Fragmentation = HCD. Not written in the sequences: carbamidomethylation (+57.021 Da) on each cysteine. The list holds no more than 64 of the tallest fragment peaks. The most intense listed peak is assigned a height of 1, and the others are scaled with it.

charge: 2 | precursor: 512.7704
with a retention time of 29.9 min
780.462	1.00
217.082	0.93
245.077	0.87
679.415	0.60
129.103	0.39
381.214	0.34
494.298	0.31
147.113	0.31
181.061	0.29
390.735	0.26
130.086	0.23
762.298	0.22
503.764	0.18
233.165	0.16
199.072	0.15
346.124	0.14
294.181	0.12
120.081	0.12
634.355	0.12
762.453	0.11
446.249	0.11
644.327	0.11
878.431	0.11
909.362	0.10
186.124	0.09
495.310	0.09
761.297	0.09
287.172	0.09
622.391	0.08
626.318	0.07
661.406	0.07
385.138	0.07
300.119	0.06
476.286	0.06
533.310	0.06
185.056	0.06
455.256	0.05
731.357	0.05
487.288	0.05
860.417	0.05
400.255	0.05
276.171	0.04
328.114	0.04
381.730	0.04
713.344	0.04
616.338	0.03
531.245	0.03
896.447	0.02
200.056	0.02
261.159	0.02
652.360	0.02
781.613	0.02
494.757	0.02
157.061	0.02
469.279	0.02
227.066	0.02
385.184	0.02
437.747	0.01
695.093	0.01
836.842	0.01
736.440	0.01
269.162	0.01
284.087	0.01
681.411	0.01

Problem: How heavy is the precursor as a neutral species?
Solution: Subtract 1.00728 from the m/z and multiply the result by 2: 1023.526 Da.

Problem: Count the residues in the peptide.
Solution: 9 residues long.

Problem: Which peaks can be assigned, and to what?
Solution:
m/z 147.113: y1 +K
m/z 294.181: y2 +F
m/z 381.214: y3 +S
m/z 494.298: y4 +I
m/z 622.391: y5 +K
m/z 679.415: y6 +G
m/z 780.462: y7 +T
m/z 390.735: y7^2+
m/z 455.256: y8^2+ +E
m/z 245.077: b2 +DE
m/z 346.124: b3 +T
m/z 531.245: b5 +GK
m/z 644.327: b6 +I
m/z 731.357: b7 +S
m/z 878.431: b8 +F
m/z 129.103: y1-H2O
m/z 130.086: y1-NH3
m/z 276.171: y2-H2O
m/z 476.286: y4-H2O
m/z 661.406: y6-H2O
m/z 762.453: y7-H2O
m/z 381.730: y7-H2O^2+
m/z 446.249: y8-H2O^2+
m/z 227.066: b2-H2O
m/z 328.114: b3-H2O
m/z 385.138: b4-H2O
m/z 626.318: b6-H2O
m/z 713.344: b7-H2O
m/z 860.417: b8-H2O
m/z 217.082: a2
m/z 503.764: p-H2O^2+
m/z 186.124: GK internal
m/z 269.162: TGK-H2O internal
m/z 287.172: TGK internal
m/z 400.255: TGKI internal
m/z 120.081: immonium F

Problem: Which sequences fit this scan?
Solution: DETGKISFK
Confidence in the match: 0.99

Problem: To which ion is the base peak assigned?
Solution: You are looking at y7 at m/z 780.462, which corresponds to the last 7 residues (TGKISFK), charge 1+.